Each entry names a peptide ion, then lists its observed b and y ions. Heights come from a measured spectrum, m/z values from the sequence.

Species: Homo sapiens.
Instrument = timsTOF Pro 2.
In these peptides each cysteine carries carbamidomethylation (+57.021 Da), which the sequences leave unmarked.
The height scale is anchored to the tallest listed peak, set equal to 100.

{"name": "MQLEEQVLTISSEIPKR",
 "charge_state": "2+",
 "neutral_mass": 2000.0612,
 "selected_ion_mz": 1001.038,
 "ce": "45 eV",
 "peakList": [[260.106, 95, "b2"], [373.190, 55, "b3"], [400.267, 89, "y3"], [502.233, 70, "b4"], [513.351, 100, "y4"], [642.393, 77, "y5"], [729.425, 55, "y6"], [759.334, 11, "b6"], [816.457, 57, "y7"], [858.403, 60, "b7"], [929.541, 56, "y8"], [971.487, 61, "b8"], [1030.589, 28, "y9"], [1143.673, 36, "y10"], [1242.742, 43, "y11"], [1370.800, 42, "y12"], [1499.843, 34, "y13"]]}

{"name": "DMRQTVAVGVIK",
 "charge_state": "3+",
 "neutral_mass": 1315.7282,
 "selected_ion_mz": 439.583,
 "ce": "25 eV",
 "peakList": [[258.181, 14, "y5(2+)"], [260.197, 12, "y2"], [266.121, 19, "b4(2+)"], [316.645, 19, "b5(2+)"], [359.265, 12, "y3"], [401.697, 13, "b7(2+)"], [403.176, 8, "b3"], [416.287, 63, "y4"], [515.355, 24, "y5"], [529.277, 13, "b10(2+)"], [531.234, 24, "b4"], [535.838, 9, "y10(2+)"], [586.392, 100, "y6"], [601.358, 18, "y11(2+)"], [632.282, 96, "b5"], [685.461, 19, "y7"], [731.350, 24, "b6"], [786.508, 10, "y8"], [802.388, 23, "b7"], [901.456, 8, "b8"], [958.477, 23, "b9"]]}

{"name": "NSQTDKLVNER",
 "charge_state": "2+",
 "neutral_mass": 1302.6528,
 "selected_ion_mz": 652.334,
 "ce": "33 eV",
 "peakList": [[304.162, 51, "y2"], [330.141, 26, "b3"], [418.204, 47, "y3"], [431.188, 11, "b4"], [517.273, 100, "y4"], [546.215, 51, "b5"], [630.357, 38, "y5"], [674.310, 18, "b6"], [758.452, 26, "y6"], [787.394, 9, "b7"], [873.479, 15, "y7"], [886.463, 23, "b8"], [974.527, 72, "y8"], [1102.585, 19, "y9"], [1129.548, 35, "b10"], [1189.617, 4, "y10"]]}

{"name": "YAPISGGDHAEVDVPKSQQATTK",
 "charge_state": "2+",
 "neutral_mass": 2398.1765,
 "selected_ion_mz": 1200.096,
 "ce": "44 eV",
 "peakList": [[761.346, 78, "b8"], [969.442, 84, "b10"], [988.542, 100, "y9"], [1087.611, 22, "y10"], [1202.638, 94, "y11"], [1312.580, 84, "b13"]]}

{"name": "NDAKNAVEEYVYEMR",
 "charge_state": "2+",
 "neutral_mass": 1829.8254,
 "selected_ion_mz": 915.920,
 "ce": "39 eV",
 "peakList": [[429.209, 100, "b4"], [543.252, 46, "b5"], [598.265, 79, "y4"], [614.289, 70, "b6"], [697.334, 13, "y5"], [713.358, 99, "b7"], [842.400, 70, "b8"], [860.397, 30, "y6"], [971.443, 14, "b9"], [989.440, 49, "y7"], [1118.482, 45, "y8"], [1217.551, 13, "y9"], [1288.588, 14, "y10"], [1656.721, 64, "b14"]]}

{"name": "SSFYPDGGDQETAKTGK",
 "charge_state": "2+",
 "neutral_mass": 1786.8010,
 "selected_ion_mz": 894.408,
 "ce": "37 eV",
 "peakList": [[322.140, 73, "b3"], [433.277, 50, "y4"], [485.203, 100, "b4"], [504.314, 63, "y5"], [697.283, 24, "b6"], [862.463, 63, "y8"], [1034.511, 50, "y10"], [1091.533, 20, "y11"], [1206.560, 37, "y12"], [1303.612, 55, "y13"], [1466.676, 23, "y14"], [1584.681, 11, "b15"]]}

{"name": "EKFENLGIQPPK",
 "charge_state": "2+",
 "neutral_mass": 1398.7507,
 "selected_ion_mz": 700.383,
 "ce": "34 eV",
 "peakList": [[341.218, 78, "y3"], [405.213, 75, "b3"], [469.277, 64, "y4"], [534.256, 34, "b4"], [639.382, 65, "y6"], [648.299, 78, "b5"], [752.466, 69, "y7"], [761.383, 28, "b6"], [818.404, 24, "b7"], [866.509, 43, "y8"], [931.488, 42, "b8"], [995.552, 56, "y9"], [1059.547, 53, "b9"], [1142.620, 100, "y10"]]}